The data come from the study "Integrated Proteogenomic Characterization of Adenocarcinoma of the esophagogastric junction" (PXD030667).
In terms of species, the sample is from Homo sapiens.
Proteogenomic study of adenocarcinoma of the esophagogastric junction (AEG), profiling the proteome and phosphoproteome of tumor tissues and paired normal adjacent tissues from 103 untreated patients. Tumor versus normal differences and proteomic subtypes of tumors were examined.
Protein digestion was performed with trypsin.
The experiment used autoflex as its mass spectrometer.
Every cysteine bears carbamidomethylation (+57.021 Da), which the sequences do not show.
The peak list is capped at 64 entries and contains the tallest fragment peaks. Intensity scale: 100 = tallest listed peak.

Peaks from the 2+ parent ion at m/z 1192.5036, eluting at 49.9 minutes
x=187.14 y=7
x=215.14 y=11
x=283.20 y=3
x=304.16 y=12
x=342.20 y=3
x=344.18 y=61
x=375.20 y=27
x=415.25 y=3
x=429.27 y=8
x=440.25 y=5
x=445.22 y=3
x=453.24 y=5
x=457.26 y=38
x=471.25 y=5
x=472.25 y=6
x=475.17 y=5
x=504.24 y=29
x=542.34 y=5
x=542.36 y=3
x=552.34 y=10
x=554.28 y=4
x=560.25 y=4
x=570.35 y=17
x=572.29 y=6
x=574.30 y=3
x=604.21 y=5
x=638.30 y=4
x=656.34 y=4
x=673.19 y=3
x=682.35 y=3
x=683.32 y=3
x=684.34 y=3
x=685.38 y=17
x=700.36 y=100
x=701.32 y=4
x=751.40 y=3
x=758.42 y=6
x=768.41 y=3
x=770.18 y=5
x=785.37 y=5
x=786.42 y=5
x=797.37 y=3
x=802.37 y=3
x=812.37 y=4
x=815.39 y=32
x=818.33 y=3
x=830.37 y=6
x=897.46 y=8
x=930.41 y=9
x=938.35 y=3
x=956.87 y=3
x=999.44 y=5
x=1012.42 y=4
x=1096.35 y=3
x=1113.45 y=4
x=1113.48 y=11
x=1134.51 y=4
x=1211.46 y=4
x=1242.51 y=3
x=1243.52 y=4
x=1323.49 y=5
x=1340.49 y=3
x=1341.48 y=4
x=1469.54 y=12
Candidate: TIELLDTEEENS(+79.97)DDPVEAER [very strong, 99%]
PTMs: phosphorylation on S12; Chemical formula: C94H151N24O46P; Calculated monoisotopic mass: 2382.9952 Da; Explained intensity: 77%; Cleavages seen: 15 of 19; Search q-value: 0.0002; From protein: Paired amphipathic helix protein Sin3a (SIN3A, Q96ST3); Position in protein: 1078-1097; Taxon: Homo sapiens; Measured neutral mass: 2382.993 Da; Order taken from the database: T1-I2, N11-S12, P15-V16, E19-R20
Annotation:
x=187.14 y=7 a2
x=215.14 y=11 b2
x=283.20 y=3 ?
x=304.16 y=12 y2
x=342.20 y=3 int. LLD
x=344.18 y=61 b3
x=375.20 y=27 y3
x=415.25 y=3 ?
x=429.27 y=8 a4
x=440.25 y=5 ?
x=445.22 y=3 ?
x=453.24 y=5 ?
x=457.26 y=38 b4
x=471.25 y=5 ?
x=472.25 y=6 ?
x=475.17 y=5 int. DTEE
x=504.24 y=29 y4
x=542.34 y=5 ?
x=542.36 y=3 ?
x=552.34 y=10 b5-H2O
x=554.28 y=4 ?
x=560.25 y=4 ?
x=570.35 y=17 b5
x=572.29 y=6 ?
x=574.30 y=3 ?
x=604.21 y=5 ?
x=638.30 y=4 ?
x=656.34 y=4 ?
x=673.19 y=3 ?
x=682.35 y=3 y6-H2O
x=683.32 y=3 ?
x=684.34 y=3 ?
x=685.38 y=17 b6
x=700.36 y=100 y6
x=701.32 y=4 ?
x=751.40 y=3 ?
x=758.42 y=6 a7
x=768.41 y=3 b7-H2O
x=770.18 y=5 ?
x=785.37 y=5 ?
x=786.42 y=5 b7
x=797.37 y=3 y7-H2O
x=802.37 y=3 ?
x=812.37 y=4 ?
x=815.39 y=32 y7
x=818.33 y=3 ?
x=830.37 y=6 ?
x=897.46 y=8 b8-H2O
x=930.41 y=9 y8
x=938.35 y=3 ?
x=956.87 y=3 ?
x=999.44 y=5 y9-H3PO4
x=1012.42 y=4 ?
x=1096.35 y=3 ?
x=1113.45 y=4 ?
x=1113.48 y=11 y10-H3PO4
x=1134.51 y=4 ?
x=1211.46 y=4 y10
x=1242.51 y=3 y11-H3PO4
x=1243.52 y=4 y11-H3PO4 isotope
x=1323.49 y=5 ?
x=1340.49 y=3 y11
x=1341.48 y=4 ?
x=1469.54 y=12 y12